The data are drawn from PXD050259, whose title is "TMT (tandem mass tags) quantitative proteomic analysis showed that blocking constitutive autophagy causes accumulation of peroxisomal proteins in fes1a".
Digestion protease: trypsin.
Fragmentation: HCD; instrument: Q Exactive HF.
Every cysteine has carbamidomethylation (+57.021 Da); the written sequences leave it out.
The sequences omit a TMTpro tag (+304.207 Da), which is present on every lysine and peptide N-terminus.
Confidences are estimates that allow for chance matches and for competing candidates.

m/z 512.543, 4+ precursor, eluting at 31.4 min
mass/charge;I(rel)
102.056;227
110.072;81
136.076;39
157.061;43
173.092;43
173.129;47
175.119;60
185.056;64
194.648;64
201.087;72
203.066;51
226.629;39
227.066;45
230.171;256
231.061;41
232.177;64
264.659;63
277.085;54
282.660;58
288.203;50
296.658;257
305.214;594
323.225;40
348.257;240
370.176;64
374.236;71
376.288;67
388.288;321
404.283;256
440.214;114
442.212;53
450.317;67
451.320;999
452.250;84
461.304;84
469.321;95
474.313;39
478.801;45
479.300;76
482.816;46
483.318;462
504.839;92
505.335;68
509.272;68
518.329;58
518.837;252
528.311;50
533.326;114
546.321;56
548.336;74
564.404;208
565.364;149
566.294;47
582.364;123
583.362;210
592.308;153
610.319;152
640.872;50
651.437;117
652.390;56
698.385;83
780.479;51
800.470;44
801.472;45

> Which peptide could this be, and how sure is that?
VEKAEDDSNK
Est. probability: 99%

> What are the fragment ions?
  102.056 immonium E
  305.214 whole tag
  376.288 a1+
  404.283 b1+
  451.320 y1+
  474.313 b3-H2O++
  483.318 b3++
  505.335 a2+
  518.837 b4++
  533.326 b2+
  548.336 y2-NH3+
  565.364 y2+
  583.362 b5++
  640.872 b6++
  652.390 y3+
  698.385 b7++

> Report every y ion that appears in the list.
y1, y2 and y3.

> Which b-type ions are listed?
b1, b2, b3, b4, b5, b6 and b7.

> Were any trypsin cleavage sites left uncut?
Uncut after K3; total 1.

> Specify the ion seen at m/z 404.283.
m/z 404.283 is due to b1+, that is, the first residue (V), charge 1+.